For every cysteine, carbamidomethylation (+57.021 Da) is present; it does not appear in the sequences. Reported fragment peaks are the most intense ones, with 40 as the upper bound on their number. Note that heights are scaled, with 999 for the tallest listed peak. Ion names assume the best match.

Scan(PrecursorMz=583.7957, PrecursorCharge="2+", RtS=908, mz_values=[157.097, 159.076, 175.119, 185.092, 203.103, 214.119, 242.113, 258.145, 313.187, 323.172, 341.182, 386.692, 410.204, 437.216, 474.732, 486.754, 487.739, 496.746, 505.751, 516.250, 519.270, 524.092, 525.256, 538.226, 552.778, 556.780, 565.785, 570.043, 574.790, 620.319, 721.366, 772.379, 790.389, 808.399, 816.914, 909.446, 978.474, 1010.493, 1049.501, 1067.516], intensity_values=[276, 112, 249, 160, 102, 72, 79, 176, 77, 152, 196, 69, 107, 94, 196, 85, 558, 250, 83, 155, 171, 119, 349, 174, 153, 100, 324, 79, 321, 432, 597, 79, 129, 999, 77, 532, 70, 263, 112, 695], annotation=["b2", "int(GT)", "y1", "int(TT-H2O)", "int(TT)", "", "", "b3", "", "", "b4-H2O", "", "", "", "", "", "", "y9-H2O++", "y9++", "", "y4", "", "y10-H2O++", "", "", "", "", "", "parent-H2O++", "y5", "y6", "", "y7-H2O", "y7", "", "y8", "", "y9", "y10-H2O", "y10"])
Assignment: VGTTSTTCAIR
How sure: almost certain
Competing matches: -
Modified residues: only the fixed ones
Molecular formula: C46H83N15O18S
Monoisotopic mass: 1165.5761 Da
Precursor mass error: +0.6 ppm
Cleavages seen: 8 of 10
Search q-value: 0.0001
Protein match: phosphatidylserine decarboxylase (TGME49_269920, S8F4I9)
Protein positions: 939-949
Protein's organism: Toxoplasma gondii
Neutral mass: 1165.577 Da

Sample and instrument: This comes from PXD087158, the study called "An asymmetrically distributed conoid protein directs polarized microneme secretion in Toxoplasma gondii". Derived from Toxoplasma gondii ME49. Sample conditions: extract: streptavidin enrichment of biotinylated proteins, in-gel tryptic digest. Proteins were cut into peptides with trypsin.